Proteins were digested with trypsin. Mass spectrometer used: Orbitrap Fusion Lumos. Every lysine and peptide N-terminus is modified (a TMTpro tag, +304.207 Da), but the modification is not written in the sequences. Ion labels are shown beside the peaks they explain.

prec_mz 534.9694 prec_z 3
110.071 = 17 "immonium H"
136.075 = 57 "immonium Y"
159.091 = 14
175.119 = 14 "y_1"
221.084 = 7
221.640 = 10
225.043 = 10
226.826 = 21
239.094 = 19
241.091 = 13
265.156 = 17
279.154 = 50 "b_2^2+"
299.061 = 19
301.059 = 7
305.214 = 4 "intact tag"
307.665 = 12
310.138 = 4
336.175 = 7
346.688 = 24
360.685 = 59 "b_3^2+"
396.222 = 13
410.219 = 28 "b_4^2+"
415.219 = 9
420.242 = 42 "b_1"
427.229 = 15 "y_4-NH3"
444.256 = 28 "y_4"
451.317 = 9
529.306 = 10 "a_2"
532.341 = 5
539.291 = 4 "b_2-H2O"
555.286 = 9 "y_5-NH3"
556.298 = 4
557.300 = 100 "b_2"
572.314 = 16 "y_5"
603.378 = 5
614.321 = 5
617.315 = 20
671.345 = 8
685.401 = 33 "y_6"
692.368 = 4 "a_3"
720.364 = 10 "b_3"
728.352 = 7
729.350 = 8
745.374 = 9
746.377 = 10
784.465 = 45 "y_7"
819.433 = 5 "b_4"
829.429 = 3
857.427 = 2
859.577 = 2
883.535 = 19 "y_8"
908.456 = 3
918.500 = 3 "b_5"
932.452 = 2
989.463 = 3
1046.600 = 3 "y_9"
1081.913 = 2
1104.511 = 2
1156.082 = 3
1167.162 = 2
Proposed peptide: DHYVVIQPTAR
Conf.: very high, 99%
Chemical formula: C66[13C]7H116N18[15N]2O20 | Calculated monoisotopic mass: 1601.8850 Da | Share of listed intensity explained: 64% | Bonds covered: 8 of 10 | Precursor neutral mass: 1601.886 Da | Stretches of unproven order: P8-A10
Probable co-eluting peptide: HGDGWQGWQAR (3+), giving b_3 (614.321); y_5 (617.315); b_4 (671.345); y_6 (745.374); b_5 (857.427)